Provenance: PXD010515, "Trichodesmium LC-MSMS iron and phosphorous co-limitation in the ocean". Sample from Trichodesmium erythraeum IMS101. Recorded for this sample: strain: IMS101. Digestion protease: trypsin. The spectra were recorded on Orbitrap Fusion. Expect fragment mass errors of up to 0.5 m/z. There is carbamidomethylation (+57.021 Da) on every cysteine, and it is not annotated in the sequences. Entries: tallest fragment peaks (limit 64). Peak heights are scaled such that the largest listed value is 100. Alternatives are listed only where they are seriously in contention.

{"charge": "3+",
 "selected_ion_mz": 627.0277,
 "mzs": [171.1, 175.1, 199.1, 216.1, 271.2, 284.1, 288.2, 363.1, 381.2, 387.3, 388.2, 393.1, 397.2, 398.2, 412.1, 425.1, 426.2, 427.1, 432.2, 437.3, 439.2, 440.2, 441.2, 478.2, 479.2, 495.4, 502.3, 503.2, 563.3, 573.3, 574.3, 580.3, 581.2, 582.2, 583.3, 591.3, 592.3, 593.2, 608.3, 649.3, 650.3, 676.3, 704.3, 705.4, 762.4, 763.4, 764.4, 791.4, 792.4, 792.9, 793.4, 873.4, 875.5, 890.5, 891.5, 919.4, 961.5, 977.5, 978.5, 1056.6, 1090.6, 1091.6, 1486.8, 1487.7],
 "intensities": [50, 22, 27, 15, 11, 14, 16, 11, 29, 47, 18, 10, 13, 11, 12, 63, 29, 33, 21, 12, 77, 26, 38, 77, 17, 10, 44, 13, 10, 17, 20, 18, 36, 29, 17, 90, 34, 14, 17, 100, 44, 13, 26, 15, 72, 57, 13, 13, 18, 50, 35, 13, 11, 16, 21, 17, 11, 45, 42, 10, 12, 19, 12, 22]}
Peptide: VVPPPADILSQLFDVIR (confidence 0.99)
PTMs: none; Theoretical neutral mass: 1878.0615 Da; Precursor mass error: -0.1 ppm; Source protein: Histidine biosynthesis bifunctional protein HisIE (hisI, Q111A0); Residues: 120-136; Organism: Trichodesmium erythraeum; Residues whose order the peaks leave open: P5-D7
Ions assigned: 649.3 -> y5+ | 762.4 -> y6+ | 171.1 -> a2+ | 792.9 -> y14++ | 387.3 -> y3+ | 977.5 -> y8+ | 650.3 -> y5+ isotope | 502.3 -> y4+ | 199.1 -> b2+ | 175.1 -> y1+ | 890.5 -> y7+ | 288.2 -> y2+ | 873.4 -> y7-NH3+ | 676.3 -> b7+ | 503.2 -> y4+ isotope | 1090.6 -> y9+ | 1486.8 -> y13+ | 271.2 -> y2-NH3+ | 393.1 -> b4+ | 495.4 -> b10++